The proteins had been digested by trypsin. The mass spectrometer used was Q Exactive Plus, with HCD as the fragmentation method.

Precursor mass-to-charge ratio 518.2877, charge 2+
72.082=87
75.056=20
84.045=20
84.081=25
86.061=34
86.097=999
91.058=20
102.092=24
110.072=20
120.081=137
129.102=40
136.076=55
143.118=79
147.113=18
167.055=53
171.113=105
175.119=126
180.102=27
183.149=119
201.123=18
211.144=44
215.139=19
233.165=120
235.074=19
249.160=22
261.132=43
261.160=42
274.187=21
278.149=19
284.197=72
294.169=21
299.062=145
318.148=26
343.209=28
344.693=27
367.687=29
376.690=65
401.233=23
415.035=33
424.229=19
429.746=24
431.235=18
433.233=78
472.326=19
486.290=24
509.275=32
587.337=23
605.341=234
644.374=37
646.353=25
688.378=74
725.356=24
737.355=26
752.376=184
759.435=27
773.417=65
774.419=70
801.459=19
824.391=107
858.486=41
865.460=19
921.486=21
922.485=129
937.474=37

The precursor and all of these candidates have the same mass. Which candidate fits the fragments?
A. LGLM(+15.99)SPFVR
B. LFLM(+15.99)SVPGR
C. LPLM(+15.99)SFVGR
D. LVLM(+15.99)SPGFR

Candidate A.

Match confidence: 99%
Peak annotations: 72.082 [V immonium], 86.097 [L/I immonium], 120.081 [F immonium], 143.118 [a2+], 171.113 [b2+], 175.119 [y1+], 235.074 [internal-M(+15.99)S], 274.187 [y2+], 284.197 [b3+], 294.169 [y5-H2O++], 318.148 [internal-GLM(+15.99)], 344.693 [y6-CH4SO++], 367.687 [y6-H2O++], 376.690 [y6++], 401.233 [y7-CH4SO++], 424.229 [y7-H2O++], 431.235 [b4+], 433.233 [y7++], 486.290 [precursor-CH4SO++], 605.341 [y5+], 688.378 [y6-CH4SO+], 752.376 [y6+], 801.459 [y7-CH4SO+], 858.486 [y8-CH4SO+], 865.460 [y7+], 922.485 [y8+]